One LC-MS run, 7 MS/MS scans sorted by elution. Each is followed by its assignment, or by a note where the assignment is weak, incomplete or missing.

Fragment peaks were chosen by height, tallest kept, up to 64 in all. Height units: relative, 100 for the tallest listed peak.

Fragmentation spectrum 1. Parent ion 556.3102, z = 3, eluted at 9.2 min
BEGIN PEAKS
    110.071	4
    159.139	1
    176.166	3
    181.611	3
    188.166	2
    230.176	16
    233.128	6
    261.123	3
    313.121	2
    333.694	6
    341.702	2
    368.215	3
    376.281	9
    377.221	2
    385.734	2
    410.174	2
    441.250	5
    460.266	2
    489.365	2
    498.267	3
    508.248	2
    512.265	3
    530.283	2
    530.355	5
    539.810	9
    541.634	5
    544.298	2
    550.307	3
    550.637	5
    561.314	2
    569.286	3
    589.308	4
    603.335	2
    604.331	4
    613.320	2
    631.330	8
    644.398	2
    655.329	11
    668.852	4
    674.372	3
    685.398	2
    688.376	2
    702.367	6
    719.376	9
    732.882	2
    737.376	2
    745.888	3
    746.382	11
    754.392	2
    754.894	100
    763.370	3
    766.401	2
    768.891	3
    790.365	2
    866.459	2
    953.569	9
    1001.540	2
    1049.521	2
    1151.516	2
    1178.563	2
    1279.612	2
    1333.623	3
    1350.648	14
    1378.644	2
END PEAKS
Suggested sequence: [+229.1629]-TEEVIAENPGK[+229.1629] with a sodium ion in place of a proton (+21.982 Da) (unlocalised)
Confidence: toss-up
Peaks accounted for: 376.281 y1, 460.266 b2, 530.355 y3, 539.810 y8++, 550.307 precursor-H2O+++, 550.637 precursor-NH3+++, 561.314 a3, 589.308 b3, 604.331 y9++, 644.398 y4, 668.852 y10++, 688.376 b4, 866.459 y6

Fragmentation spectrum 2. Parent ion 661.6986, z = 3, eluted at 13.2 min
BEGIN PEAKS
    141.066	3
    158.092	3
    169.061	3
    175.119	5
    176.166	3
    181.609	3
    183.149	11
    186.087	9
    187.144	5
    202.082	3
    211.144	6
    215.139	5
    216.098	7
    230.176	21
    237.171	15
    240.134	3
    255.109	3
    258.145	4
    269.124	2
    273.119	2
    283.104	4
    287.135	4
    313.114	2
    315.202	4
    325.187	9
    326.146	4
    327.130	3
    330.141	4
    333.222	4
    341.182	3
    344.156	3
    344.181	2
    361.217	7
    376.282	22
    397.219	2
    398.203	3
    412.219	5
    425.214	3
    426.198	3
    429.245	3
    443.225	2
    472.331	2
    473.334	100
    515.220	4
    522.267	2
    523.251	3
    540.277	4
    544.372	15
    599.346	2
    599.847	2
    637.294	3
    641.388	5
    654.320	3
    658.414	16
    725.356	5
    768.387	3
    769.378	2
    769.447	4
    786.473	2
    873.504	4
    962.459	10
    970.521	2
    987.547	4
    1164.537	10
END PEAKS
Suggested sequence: ANTGVTLEPINSQNAPK[+229.1629]
Confidence: near certain
Explained intensity: 75%; Source protein: Glutamate/gamma-aminobutyrate antiporter (gadC, P58229)
Peaks accounted for: 158.092 a2, 169.061 b2-NH3, 183.149 int PI-CO, 186.087 b2, 187.144 int TL-CO, 202.082 int NS, 211.144 int PI, 215.139 int TL, 216.098 int NT, 237.171 y2++, 240.134 int TGV-H2O, 255.109 int NTG-H2O, 258.145 int TGV, 269.124 b3-H2O, 273.119 int NTG, 287.135 b3, 325.187 int PIN, 326.146 b4-H2O, 327.130 b4-NH3, 330.141 int NSQ, 344.156 b4, 344.181 int TLE, 376.282 y1, 412.219 int PINS, 425.214 b5-H2O, 426.198 b5-NH3, 443.225 b5, 473.334 y2, 540.277 int PINSQ, 544.372 y3, 599.346 y9++, 599.847 y9++ 13C, 641.388 y4-NH3, 654.320 int PINSQN, 658.414 y4, 768.387 b8-H2O, 769.378 b8-NH3, 769.447 y5-NH3, 786.473 y5, 873.504 y6, 970.521 y7-NH3, 987.547 y7

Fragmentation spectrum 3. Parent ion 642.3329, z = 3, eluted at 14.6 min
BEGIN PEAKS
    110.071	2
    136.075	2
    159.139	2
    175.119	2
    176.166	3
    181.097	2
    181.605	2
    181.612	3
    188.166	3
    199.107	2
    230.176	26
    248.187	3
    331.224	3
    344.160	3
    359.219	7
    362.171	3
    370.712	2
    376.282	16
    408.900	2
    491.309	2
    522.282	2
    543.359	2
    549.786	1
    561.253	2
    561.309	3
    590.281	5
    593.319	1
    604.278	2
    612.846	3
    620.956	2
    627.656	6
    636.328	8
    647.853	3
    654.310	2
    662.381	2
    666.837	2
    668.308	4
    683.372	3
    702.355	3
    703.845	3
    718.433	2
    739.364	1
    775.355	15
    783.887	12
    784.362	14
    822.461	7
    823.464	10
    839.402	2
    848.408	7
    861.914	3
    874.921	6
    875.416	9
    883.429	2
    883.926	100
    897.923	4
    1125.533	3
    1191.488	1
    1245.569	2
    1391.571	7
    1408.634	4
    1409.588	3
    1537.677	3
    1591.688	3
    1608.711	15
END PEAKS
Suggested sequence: [+229.1629]-EYASFTQEQVDK[+229.1629] with a sodium ion in place of a proton (+21.982 Da) (unlocalised)
Confidence: very likely
Source protein: Bifunctional aldehyde-alcohol dehydrogenase AdhE (adhE, P0A9Q8)
Peaks accounted for: 136.075 imm. Y, 331.224 a1, 359.219 b1, 376.282 y1, 491.309 y2, 522.282 b2, 549.786 y7++, 593.319 b3, 636.328 precursor-H2O+++, 666.837 y9++, 702.355 y10++, 718.433 y4, 783.887 y11++

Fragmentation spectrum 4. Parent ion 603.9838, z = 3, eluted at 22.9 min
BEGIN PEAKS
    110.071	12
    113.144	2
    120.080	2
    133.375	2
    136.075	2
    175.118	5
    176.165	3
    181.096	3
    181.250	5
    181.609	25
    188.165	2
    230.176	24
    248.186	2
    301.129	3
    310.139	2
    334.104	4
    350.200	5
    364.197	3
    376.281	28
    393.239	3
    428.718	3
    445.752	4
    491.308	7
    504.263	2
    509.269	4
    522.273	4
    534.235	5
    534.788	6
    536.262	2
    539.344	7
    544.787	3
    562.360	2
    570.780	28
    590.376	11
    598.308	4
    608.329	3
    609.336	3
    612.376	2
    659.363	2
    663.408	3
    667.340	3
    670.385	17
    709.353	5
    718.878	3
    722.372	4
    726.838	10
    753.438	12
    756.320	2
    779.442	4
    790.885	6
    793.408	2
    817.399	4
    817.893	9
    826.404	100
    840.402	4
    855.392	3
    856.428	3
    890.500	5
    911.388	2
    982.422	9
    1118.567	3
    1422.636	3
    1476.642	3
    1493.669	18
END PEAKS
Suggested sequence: [+229.1629]-YSQNAPLDMYK[+229.1629] and a sodium ion in place of a proton (+21.982 Da), position not fixed by the fragments
Confidence: very likely
Source protein: Fumarate hydratase class I, aerobic (fumA, Q8X4P8)
Peaks accounted for: 136.075 imm. Y, 376.281 y1, 393.239 b1, 509.269 y6++, 539.344 y2, 544.787 y7++, 598.308 precursor-NH3+++, 608.329 b3, 670.385 y3, 709.353 y10++, 722.372 b4, 793.408 b5

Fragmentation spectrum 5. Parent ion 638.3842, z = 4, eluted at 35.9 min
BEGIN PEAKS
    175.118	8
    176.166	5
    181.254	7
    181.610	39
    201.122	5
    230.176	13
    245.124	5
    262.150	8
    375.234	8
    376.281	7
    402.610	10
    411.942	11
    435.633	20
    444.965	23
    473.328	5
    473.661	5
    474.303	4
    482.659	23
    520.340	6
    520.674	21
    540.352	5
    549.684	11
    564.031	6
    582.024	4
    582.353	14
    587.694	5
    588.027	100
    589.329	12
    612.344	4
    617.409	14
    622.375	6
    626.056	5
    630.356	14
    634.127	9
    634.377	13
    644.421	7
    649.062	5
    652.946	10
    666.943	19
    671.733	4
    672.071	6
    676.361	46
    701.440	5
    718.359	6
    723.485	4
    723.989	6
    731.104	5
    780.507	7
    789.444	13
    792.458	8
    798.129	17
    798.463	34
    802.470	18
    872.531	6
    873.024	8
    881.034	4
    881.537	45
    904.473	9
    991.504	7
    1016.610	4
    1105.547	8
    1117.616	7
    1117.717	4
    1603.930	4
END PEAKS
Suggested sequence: [+229.1629]-MK[+229.1629]K[+229.1629]GTVLNSDISS[+27.9949]VISR
Confidence: likely
Not ruled out: [+229.1629]-MK[+229.1629]K[+229.1629]GTVLNSDIS[+27.9949]SVISR (long shot)
Localization is not certain.
Source protein: D-ribose pyranase (rbsD, Q8XAW8)
Peaks accounted for for the leading candidate: 175.118 y1, 245.124 y2-NH3, 262.150 y2, 375.234 y3, 411.942 b5+++, 444.965 b6+++, 474.303 y4, 482.659 b7+++, 520.674 b8+++, 549.684 b9+++, 588.027 b10+++, 589.329 y5, 617.409 b5++, 634.127 precursor-NH3++++, 634.377 precursor-NH3++++ 13C, 666.943 b6++, 676.361 y6, 701.440 b2-NH3, 723.485 b7++, 723.989 b7++ 13C, 780.507 b8++, 789.444 y7, 872.531 b10-H2O++, 873.024 b10-NH3++, 881.537 b10++, 904.473 y8, 991.504 y9, 1105.547 y10

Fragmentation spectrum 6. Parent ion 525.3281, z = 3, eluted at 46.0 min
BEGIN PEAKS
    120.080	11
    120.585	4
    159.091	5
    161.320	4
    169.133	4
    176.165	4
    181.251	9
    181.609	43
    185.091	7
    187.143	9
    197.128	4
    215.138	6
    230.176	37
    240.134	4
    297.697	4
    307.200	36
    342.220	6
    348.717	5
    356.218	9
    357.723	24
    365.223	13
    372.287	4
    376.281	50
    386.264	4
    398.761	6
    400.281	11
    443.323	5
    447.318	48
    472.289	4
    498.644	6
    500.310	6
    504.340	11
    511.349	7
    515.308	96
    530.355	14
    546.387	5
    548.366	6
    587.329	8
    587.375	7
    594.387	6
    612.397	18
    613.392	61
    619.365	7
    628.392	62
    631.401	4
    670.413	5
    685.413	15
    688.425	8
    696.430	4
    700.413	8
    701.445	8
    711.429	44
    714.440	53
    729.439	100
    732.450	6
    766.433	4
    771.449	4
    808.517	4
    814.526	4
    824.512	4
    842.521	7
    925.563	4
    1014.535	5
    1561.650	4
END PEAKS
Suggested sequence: [+229.1629]-GLDITITT[-18.0106]TAK[+229.1629]
Confidence: toss-up
Not ruled out: [+229.1629]-GLDITITTT[-18.0106]AK[+229.1629] (long shot)
Localization is not certain.
Source protein: Large ribosomal subunit protein uL5 (rplE, P62401)
Peaks accounted for for the leading candidate: 307.200 y4-H2O++, 357.723 y5-H2O++, 372.287 a2, 376.281 y1, 400.281 b2, 447.318 y2, 515.308 b3, 530.355 y3-H2O, 548.366 y3, 613.392 y4-H2O, 628.392 b4, 631.401 y4, 701.445 a5, 711.429 b5-H2O, 714.440 y5-H2O, 729.439 b5, 732.450 y5, 814.526 a6, 824.512 b6-H2O, 842.521 b6, 925.563 b7-H2O

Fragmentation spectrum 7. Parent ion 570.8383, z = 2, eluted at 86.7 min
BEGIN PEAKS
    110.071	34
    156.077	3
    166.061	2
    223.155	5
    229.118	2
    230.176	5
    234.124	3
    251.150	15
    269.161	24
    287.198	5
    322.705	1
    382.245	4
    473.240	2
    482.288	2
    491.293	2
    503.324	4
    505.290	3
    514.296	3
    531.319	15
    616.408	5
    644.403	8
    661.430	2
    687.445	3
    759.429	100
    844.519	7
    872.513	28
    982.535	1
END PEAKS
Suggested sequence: [+229.1629]-GPFIDLHL
Confidence: near certain
Explained intensity: 89%; Source protein: Small ribosomal subunit protein uS19 (rpsS, P0A7U5)
Peaks accounted for: 110.071 imm. H, 229.118 int ID, 251.150 y2-H2O, 269.161 y2, 287.198 b1, 382.245 y3, 473.240 int PFID, 503.324 a3, 505.290 b7++, 531.319 b3, 616.408 a4, 644.403 b4, 759.429 b5, 844.519 a6, 872.513 b6

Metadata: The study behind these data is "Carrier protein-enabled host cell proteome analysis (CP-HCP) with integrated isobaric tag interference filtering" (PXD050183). Sample origin: Escherichia coli. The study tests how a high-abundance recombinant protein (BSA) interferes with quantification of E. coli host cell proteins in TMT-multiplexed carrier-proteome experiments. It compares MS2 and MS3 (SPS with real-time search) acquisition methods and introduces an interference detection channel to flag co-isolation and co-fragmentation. Recorded for this sample: strain: DH5-alpha; material: cell lysate digest; medium: LB broth. Cleavage enzyme: trypsin. Spectra were acquired by HCD fragmentation; the instrument was Orbitrap Fusion.